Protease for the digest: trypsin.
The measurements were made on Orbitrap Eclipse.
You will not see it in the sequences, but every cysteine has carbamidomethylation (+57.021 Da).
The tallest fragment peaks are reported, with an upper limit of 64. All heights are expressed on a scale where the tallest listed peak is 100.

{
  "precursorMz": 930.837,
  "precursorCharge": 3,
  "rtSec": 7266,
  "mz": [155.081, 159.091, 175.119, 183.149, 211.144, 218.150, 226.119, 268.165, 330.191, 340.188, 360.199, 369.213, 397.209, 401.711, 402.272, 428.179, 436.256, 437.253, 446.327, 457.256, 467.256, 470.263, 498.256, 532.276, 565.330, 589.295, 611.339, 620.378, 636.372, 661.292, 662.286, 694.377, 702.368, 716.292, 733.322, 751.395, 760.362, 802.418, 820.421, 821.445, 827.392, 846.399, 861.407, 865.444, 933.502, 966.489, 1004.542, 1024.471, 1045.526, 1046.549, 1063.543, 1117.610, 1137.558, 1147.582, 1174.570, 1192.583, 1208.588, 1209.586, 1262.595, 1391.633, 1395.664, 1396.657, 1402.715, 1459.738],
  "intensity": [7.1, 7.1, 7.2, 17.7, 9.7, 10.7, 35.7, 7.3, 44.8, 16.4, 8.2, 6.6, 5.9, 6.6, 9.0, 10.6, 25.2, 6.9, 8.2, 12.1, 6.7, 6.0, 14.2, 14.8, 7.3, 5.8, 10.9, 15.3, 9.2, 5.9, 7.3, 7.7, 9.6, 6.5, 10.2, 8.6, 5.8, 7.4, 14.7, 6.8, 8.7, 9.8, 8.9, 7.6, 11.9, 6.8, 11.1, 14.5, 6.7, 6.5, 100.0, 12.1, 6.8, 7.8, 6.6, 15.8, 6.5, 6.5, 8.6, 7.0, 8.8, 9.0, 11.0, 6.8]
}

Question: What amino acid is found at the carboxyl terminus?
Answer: It is lysine (K).

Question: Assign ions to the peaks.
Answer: 218.15 (y2); 402.27 (y4); 565.33 (y5); 636.37 (y6); 751.40 (y7); 865.44 (y8); 966.49 (y9); 1063.54 (y10); 532.28 (y10^2); 1192.58 (y11); 1402.72 (y13); 1459.74 (y14); 620.38 (b6); 933.50 (b9); 1004.54 (b10); 1117.61 (b11); 1045.53 (y10-H2O); 1174.57 (y11-H2O); 268.17 (internal-GPL); 340.19 (internal-IPE); 369.21 (internal-LTGP); 397.21 (internal-GPLE); 428.18 (internal-PTND); 436.26 (internal-PQPI); 498.26 (internal-PESAL); 611.34 (internal-PESALL)

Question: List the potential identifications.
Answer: LAPQPIPESALLTGPLEPTNDAYAIAK - secure, 99%

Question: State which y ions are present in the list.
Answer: y2, y4, y5, y6, y7, y8, y9, y10, y11, y13 and y14.

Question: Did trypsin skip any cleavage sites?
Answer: No, none.

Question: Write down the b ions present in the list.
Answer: b6, b9, b10 and b11.

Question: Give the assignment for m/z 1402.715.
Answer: The peak at m/z 1402.715 is the ion y13, which here means the last 13 residues (PLEPTNDAYAIAK), charge 1+.